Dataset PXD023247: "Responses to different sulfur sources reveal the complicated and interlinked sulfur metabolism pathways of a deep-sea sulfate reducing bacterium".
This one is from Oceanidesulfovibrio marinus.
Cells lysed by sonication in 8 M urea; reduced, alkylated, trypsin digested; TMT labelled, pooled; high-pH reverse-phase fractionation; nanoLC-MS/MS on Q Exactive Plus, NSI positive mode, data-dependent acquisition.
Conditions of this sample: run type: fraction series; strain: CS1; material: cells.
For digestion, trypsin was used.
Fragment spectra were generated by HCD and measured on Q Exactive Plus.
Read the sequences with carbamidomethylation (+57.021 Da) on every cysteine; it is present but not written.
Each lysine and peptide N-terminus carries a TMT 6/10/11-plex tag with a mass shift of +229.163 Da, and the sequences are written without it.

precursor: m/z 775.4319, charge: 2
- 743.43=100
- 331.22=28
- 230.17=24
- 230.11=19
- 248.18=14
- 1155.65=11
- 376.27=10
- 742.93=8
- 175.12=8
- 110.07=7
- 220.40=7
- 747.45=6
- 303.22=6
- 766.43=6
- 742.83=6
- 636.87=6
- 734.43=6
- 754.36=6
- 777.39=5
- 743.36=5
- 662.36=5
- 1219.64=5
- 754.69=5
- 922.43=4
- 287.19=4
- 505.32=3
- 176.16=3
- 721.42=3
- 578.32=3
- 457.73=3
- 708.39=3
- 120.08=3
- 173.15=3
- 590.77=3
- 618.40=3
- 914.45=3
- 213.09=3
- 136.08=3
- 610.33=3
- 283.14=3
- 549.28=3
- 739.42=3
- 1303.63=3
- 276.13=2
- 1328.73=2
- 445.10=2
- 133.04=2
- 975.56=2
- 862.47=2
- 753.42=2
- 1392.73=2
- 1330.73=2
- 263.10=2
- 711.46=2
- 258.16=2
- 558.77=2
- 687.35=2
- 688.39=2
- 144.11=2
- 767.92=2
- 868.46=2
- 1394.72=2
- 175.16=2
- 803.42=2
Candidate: TPM(+15.99)LDELEK (prob. 98%)
Mods: oxidation on M3
Elemental formula: C62[13C]8H118N12[15N]2O22S
Mass error: +1.1 ppm
Cleavages seen: 7 of 8
Protein: Dissimilatory-type sulfite reductase subunit alpha (dsrA, A0A6P1ZMT0)
Position in protein: 6-14
Taxon: Oceanidesulfovibrio marinus
Observed mass: 1548.849 Da
Termini: one end was not made by the enzyme
Stretches of unproven order: P2-M3
Assigned peaks: 743.43 parent-CH4SO^2 | 331.22 b1 | 230.17 tag ion | 1155.65 y8-CH4SO | 376.27 y1 | 747.45 y4 | 303.22 a1 | 766.43 parent-H2O^2 | 1219.64 y8 | 505.32 y2 | 578.32 y8-CH4SO^2 | 618.40 y3 | 914.45 b6-H2O | 610.33 y8^2 | 739.42 b5-CH4SO | 975.56 y6 | 862.47 y5 | 688.39 b4 | 868.46 b6-CH4SO | 803.42 b5